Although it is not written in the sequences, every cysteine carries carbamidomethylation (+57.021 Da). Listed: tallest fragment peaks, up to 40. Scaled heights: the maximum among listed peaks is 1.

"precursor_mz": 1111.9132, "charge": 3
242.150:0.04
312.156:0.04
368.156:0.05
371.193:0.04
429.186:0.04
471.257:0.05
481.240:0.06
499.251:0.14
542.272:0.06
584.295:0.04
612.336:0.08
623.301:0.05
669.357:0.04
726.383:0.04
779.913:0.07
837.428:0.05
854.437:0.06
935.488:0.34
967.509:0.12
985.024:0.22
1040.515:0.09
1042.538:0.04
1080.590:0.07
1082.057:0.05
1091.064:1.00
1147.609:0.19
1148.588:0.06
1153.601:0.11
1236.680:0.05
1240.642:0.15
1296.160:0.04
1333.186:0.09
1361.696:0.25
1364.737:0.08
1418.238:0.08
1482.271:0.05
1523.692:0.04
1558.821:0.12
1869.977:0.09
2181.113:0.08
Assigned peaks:
| m/z | ion |
|---|---|
| 584.295 | y6+ |
| 967.509 | y11+ |
| 1080.590 | y12+ |
| 1236.680 | y14+ |
| 1364.737 | y16+ |
| 1558.821 | y18+ |
| 779.913 | y18++ |
| 837.428 | y19++ |
| 1869.977 | y21+ |
| 935.488 | y21++ |
| 985.024 | y22++ |
| 1042.538 | y23++ |
| 2181.113 | y24+ |
| 1091.064 | y24++ |
| 1147.609 | y25++ |
| 1240.642 | y26++ |
| 1333.186 | y28++ |
| 1361.696 | y29++ |
| 1418.238 | y30++ |
| 1482.271 | y32++ |
| 242.150 | b3+ |
| 371.193 | b4+ |
| 499.251 | b6+ |
| 612.336 | b7+ |
| 669.357 | b8+ |
| 726.383 | b9+ |
| 854.437 | b10+ |
| 1040.515 | b11+ |
| 1153.601 | b12+ |
| 1082.057 | y24-H2O++ |
| 1296.160 | y27-NH3++ |
| 481.240 | b6-H2O+ |
| 471.257 | a6+ |
| 312.156 | int. PDV |
| 429.186 | int. GGQW |
| 623.301 | int. PDVPVD |
Best hit: GALEGALGGQWIPDVPVDGHGAGVIGGGIVGHGSAR
Match probability: 99%
Theoretical neutral mass: 3332.7014 Da | Precursor error: +4.9 ppm | Matched intensity: 95% | Bond coverage: 19 of 35 | Protein's organism: Psylliodes chrysocephalus | Observed mass: 3332.718 Da | Stretches of unproven order: G1-L3, G5-A6, P16-V17, G19-H20, G21-A22, G23-V24, G26-V30, G31-R36

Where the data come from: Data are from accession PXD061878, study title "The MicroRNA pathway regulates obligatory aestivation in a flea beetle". The analysed material came from Psylliodes chrysocephalus. Peptides were generated by digestion with trypsin. These are HCD spectra acquired on Q Exactive.